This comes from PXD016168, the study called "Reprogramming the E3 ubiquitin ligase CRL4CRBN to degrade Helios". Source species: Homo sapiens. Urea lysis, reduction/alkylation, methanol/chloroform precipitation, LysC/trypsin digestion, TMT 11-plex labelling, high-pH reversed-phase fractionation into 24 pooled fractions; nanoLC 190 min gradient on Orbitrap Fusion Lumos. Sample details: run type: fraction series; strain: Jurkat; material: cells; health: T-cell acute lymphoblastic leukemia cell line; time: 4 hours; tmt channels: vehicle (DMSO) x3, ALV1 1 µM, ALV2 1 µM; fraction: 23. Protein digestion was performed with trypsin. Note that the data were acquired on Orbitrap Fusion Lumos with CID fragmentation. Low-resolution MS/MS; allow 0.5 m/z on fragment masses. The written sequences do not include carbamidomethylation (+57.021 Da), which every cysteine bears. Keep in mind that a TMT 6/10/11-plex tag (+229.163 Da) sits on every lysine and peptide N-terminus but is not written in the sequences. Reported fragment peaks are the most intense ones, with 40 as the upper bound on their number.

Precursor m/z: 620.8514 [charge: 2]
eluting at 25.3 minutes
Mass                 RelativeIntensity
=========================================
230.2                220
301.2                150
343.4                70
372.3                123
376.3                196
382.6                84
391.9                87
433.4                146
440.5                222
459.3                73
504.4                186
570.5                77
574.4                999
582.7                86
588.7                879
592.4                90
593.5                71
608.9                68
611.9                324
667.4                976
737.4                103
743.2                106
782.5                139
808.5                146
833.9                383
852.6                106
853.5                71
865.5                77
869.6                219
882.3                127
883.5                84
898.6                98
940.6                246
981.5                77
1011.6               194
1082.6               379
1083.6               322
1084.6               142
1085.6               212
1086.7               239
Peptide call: AASDYAGK, near certain
Elemental formula: C49[13C]8H91N11[15N]2O17; Monoisotopic mass: 1239.6865 Da; Mass error: +1.4 ppm; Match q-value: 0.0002; Protein match: DNA polymerase delta catalytic subunit (POLD1, P28340); Residues: 890-897; Species: Homo sapiens; Measured neutral mass: 1239.688 Da; Residues the ladder does not order: none
Fragment ions: 376.3 (y1) | 433.4 (y2) | 504.4 (y3) | 667.4 (y4) | 782.5 (y5) | 391.9 (y5²⁺) | 869.6 (y6) | 940.6 (y7) | 301.2 (b1) | 372.3 (b2) | 459.3 (b3) | 574.4 (b4) | 737.4 (b5) | 808.5 (b6) | 865.5 (b7) | 852.6 (y6-NH3) | 611.9 (precursor-H2O²⁺) | 853.5 (y6-NH3 isotope)